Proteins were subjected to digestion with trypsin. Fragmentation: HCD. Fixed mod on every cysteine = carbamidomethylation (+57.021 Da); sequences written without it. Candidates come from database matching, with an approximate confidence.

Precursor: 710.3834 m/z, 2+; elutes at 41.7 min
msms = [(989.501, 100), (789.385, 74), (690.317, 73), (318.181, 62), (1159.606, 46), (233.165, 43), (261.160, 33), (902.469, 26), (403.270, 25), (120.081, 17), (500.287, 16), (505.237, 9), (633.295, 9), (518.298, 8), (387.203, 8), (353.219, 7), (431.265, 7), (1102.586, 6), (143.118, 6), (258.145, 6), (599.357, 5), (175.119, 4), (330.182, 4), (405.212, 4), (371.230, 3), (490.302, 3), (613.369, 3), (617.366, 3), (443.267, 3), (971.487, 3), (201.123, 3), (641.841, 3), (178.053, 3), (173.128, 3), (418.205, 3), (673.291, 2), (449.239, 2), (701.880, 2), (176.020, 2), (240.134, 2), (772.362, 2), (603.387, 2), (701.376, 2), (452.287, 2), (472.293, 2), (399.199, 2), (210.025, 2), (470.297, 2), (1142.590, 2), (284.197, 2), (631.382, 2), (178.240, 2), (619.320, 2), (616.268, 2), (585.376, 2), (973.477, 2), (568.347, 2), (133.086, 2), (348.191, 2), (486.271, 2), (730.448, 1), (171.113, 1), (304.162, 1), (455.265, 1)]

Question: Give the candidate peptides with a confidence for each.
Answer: FLGISIVGQSNER
Est. probability: 99%

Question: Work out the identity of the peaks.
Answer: 120.08 is F immonium, 143.12 is internal LG-CO, 171.11 is internal LG, 173.13 is internal IS-CO, 175.12 is y1, 201.12 is internal IS, 233.17 is a2, 240.13 is internal GIS-H2O, 258.15 is internal GIS, 261.16 is b2, 284.20 is internal LGI, 304.16 is y2, 318.18 is b3, 371.23 is internal LGIS, 403.27 is a4, 418.21 is y3, 431.27 is b4, 490.30 is a5, 500.29 is b5-H2O, 505.24 is y4, 518.30 is b5, 603.39 is a6, 613.37 is b6-H2O, 616.27 is y5-NH3, 631.38 is b6, 633.30 is y5, 673.29 is y6-NH3, 690.32 is y6, 701.38 is precursor-H2O++, 701.88 is precursor-H2O++ iso1, 730.45 is b7, 772.36 is y7-NH3, 789.39 is y7, 902.47 is y8, 971.49 is y9-H2O, 989.50 is y9, 1102.59 is y10, 1142.59 is y11-NH3, 1159.61 is y11

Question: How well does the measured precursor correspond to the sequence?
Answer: Taking 710.3832 as the calculated m/z, the error equals +0.3 ppm.

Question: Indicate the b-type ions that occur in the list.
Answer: b2, b3, b4, b5, b6 and b7.

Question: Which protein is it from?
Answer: Segment polarity protein dishevelled homolog DVL-3 (DVL3, Q92997), residues 259 to 271; the same sequence is also encoded elsewhere (other genes: 1).

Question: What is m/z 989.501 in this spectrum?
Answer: The ion at m/z 989.501 is y9, corresponding to the last 9 residues (SIVGQSNER), charge 1+.